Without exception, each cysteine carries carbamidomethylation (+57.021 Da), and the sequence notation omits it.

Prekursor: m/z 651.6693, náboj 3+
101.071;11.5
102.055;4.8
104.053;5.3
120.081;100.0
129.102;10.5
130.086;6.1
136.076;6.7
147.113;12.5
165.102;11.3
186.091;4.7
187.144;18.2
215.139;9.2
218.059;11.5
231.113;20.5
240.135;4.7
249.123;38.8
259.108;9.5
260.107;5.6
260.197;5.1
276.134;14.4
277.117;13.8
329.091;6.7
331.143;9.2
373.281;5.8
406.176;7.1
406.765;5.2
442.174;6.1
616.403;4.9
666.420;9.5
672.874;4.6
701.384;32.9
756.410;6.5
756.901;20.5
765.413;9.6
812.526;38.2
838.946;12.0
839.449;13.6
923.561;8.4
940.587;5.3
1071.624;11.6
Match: EFFQGCIMQPVKDLLK
Estimated probability: 0.99
Runners-up: none
Modifications: only the fixed ones | Elemental formula: C89H141N21O24S2 | Theoretical neutral mass: 1951.9900 Da | Protein: Kinesin-like protein KIF20B (KIF20B, Q96Q89) | Position in protein: 127-142 | Taxon: Homo sapiens | Precursor neutral mass: 1951.986 Da
Fragment ions: 147.11 y1, 260.20 y2, 373.28 y3, 187.14 y3^2, 616.40 y5, 812.53 y7, 406.77 y7^2, 940.59 y8, 1071.62 y9, 672.87 y11^2, 701.38 y12^2, 765.41 y13^2, 838.95 y14^2, 277.12 b2, 129.10 y1-18, 130.09 y1-17, 923.56 y8-17, 756.41 y13-18^2, 756.90 y13-17^2, 259.11 b2-18, 406.18 b3-18, 102.06 a1, 249.12 a2, 218.06 internal GC, 260.11 internal MQ, 276.13 internal FQ, 331.14 internal GCI, 666.42 internal PVKDLL, 101.07 imm. Q, 104.05 imm. M, 120.08 imm. F, 839.45 y14^2 M+1

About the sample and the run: The sample material stems from Homo sapiens. The enzyme used for digestion was trypsin. Fragmentation was carried out by HCD.